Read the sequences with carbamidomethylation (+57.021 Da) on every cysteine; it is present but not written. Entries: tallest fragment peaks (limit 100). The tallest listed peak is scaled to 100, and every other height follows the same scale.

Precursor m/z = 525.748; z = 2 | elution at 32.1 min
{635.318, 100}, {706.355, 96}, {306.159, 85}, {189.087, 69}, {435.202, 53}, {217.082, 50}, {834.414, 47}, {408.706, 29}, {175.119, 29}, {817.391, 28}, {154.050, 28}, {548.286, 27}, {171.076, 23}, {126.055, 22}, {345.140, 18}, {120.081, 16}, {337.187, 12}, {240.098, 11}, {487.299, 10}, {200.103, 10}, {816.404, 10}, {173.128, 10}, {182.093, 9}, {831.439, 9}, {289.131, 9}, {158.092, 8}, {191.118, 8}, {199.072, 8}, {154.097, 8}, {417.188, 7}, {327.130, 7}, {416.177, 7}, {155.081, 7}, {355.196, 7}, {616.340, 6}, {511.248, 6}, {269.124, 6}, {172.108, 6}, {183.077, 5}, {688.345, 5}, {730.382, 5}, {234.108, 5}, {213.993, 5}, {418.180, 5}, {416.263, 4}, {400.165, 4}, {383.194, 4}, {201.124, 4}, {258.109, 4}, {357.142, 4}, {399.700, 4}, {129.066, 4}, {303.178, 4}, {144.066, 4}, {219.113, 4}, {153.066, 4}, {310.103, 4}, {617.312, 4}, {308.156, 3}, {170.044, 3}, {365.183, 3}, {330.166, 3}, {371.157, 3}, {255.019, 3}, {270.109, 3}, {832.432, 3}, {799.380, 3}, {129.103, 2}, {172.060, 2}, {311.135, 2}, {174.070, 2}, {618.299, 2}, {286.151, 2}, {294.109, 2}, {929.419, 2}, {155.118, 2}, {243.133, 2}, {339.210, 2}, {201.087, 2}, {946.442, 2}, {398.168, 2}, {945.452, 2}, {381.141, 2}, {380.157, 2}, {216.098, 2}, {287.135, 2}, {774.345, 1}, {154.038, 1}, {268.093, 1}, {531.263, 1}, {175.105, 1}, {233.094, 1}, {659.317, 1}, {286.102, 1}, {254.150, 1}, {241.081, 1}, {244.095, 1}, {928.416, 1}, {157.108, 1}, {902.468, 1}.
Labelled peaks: 175.119: y1 +R, 306.159: y2 +M, 435.202: y3 +E, 548.286: y4 +I, 635.318: y5 +S, 706.355: y6 +A, 834.414: y7 +Q, 217.082: b2 +SE, 345.140: b3 +Q, 416.177: b4 +A, 157.108: y1-H2O, 158.092: y1-NH3, 289.131: y2-NH3, 417.188: y3-H2O, 418.180: y3-NH3, 531.263: y4-NH3, 617.312: y5-H2O, 688.345: y6-H2O, 816.404: y7-H2O, 817.391: y7-NH3, 408.706: y7-H2O++, 945.452: y8-H2O, 199.072: b2-H2O, 327.130: b3-H2O, 398.168: b4-H2O, 189.087: a2, 172.108: internal QA-CO, 173.128: internal SI-CO, 200.103: internal QA, 201.124: internal SI, 240.098: internal EQ-H2O, 243.133: internal IE, 258.109: internal EQ, 269.124: internal QAS-H2O, 287.135: internal QAS, 330.166: internal SIE
Proposed peptide: SEQASIEMR
Conf.: 50%
Other contenders: SEQASLEMR, 50%
Precursor neutral mass: 1049.481 Da

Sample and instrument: Taxonomy: Homo sapiens. Note that fragmentation was by HCD.